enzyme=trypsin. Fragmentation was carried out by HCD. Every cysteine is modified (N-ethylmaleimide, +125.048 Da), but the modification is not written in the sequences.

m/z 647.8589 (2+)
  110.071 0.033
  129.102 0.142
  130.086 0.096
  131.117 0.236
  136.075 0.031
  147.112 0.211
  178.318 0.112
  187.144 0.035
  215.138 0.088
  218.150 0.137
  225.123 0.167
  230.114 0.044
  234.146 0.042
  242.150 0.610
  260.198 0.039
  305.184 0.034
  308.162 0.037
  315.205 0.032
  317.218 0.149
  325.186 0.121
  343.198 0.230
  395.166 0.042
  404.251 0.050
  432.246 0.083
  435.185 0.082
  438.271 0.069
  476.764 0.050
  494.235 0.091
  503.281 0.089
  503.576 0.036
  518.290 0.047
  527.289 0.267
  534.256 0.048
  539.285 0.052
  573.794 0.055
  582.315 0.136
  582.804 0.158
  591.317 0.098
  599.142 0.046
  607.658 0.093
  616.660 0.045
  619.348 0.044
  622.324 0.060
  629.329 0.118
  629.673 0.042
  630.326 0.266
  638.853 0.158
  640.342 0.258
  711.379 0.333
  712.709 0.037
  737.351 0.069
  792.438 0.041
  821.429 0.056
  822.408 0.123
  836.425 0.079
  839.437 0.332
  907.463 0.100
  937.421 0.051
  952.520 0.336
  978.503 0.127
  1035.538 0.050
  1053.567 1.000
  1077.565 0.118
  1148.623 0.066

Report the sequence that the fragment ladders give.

The precursor is at m/z 647.8589, its charge is 2+, and its neutral mass is 1293.703 Da.

y series (read from the C-terminus; start 19.018, water plus a proton):
y1 147.112: +128.094 = K
y2 218.150: +71.038 = A
y3 317.218: +99.068 = V
y4 432.246: +115.028 = D
y5 503.281: +71.035 = A
y6 640.342: +137.061 = H
y7 711.379: +71.037 = A
y8 839.437: +128.058 = Q
y9 952.520: +113.083 = L/I
y10 1053.567: +101.047 = T
Step from the final y ion to the whole peptide (MH+): 241.14 = tentatively L/I + Q, order unknown

The b series is read from the N-terminus and starts from a proton (1.007):
b2 242.150: +241.143 = tentatively L/I + Q, order unknown
b3 343.198: +101.048 = T
b(n) 792.438: +449.240 = an unread stretch
b(n) 978.503: +186.065 = tentatively W, or A + D, or E + G, order unknown
b(n) 1077.565: +99.062 = V
Mass difference, last b ion to MH+ minus H2O: 199.13 = tentatively A + K, order unknown

Result: <gap 241.143>TLQAHADVAK, incomplete where a mass is shown. Any L could be I.

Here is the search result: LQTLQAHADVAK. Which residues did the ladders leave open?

Gap 241.143 -> LQ (241.143)
The whole peptide comes to 1293.704 Da, against 1293.703 measured.

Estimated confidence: 99%
What each peak is:
1053.567	y10
242.150	b2
952.520	y9
711.379	y7
839.437	y8
527.289	y10++
640.342	y6
343.198	b3
147.112	y1
225.123	b2-NH3
638.853	precursor-H2O++
582.804	y11-NH3++
317.218	y3
129.102	y1-H2O
218.150	y2
582.315	y11-H2O++
978.503	b9
822.408	y8-NH3
325.186	b3-H2O
1077.565	b10
591.317	y11++
130.086	y1-NH3
503.281	y5
215.138	internal TL
432.246	y4
438.271	b4-H2O
622.324	y6-H2O
821.429	y8-H2O
539.285	b10++
476.764	y9++
230.114	internal QT
395.166	internal AHAD
792.438	b7
187.144	internal TL-CO
110.071	imm H
315.205	a3